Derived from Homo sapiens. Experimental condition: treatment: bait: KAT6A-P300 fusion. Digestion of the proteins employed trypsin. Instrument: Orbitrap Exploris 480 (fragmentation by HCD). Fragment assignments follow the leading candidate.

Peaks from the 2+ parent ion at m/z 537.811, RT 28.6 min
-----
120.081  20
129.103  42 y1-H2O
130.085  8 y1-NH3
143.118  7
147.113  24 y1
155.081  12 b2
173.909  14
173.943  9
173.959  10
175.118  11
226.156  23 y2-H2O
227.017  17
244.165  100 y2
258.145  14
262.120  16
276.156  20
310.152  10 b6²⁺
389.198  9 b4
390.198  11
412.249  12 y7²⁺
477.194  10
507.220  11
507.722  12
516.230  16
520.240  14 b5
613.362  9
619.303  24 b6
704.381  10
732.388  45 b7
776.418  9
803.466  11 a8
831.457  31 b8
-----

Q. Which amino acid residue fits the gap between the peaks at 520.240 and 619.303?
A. The gap is 99.063, which matches valine (V), residue mass 99.068.

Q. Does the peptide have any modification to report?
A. No.

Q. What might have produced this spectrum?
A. PGPHMVLVPK
Estimated confidence: very high, 99%
Lower-ranked matches: -

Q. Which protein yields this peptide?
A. SWI/SNF-related matrix-associated actin-dependent regulator of chromatin subfamily A member 5 (SMARCA5, O60264), residues 229 to 238; the same sequence is also encoded elsewhere (other genes: 1).

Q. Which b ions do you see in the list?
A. b2, b4, b5, b6, b7 and b8.